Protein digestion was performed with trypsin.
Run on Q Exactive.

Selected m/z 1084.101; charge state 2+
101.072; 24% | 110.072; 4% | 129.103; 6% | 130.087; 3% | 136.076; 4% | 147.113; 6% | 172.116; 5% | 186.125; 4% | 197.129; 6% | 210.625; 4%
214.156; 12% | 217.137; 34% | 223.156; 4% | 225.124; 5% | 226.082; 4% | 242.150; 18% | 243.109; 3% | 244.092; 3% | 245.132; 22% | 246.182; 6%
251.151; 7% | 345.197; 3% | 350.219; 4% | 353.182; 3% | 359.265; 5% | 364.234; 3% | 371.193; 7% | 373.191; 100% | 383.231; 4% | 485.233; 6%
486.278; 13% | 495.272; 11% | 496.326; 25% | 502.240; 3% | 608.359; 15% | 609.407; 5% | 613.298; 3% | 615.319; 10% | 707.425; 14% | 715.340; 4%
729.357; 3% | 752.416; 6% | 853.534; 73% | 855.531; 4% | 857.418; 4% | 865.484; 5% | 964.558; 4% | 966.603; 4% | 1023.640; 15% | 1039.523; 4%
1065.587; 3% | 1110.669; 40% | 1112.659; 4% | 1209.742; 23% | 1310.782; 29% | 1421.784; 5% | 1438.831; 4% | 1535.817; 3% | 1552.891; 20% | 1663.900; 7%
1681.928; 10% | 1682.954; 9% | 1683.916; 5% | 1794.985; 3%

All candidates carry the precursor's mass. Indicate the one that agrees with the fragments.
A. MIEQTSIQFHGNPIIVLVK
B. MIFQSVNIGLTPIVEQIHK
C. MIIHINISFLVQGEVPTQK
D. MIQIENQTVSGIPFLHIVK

Best fit: D

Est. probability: 99%
Identified fragments: 373.191 b3, 853.534 y7, 1110.669 y10, 217.137 a2, 1310.782 y12, 496.326 y4, 101.072 Q immonium, 1209.742 y11, 245.132 b2, 1552.891 y14, 242.150 int IQ, 608.359 int PFLHI, 1023.640 y9, 707.425 int PFLHIV, 486.278 b4, 214.156 int IQ-CO, 495.272 int PFLH, 1681.928 y15, 615.319 b5, 1663.900 y15-H2O, 251.151 int LH, 371.193 int QIE, 129.103 y1-H2O, 147.113 y1, 246.182 y2, 485.233 int QIEN, 359.265 y3, 609.407 y5, 350.219 int HIV, 223.156 int LH-CO, 857.418 b7, 1039.523 b9-H2O, 966.603 y8, 1438.831 y13, 226.082 int EN-H2O, 110.072 H immonium, 130.087 y1-NH3, 345.197 a3, 243.109 int NQ, 729.357 b6, 244.092 int EN, 364.234 int LHI, 1794.985 y16, 353.182 int QIE-H2O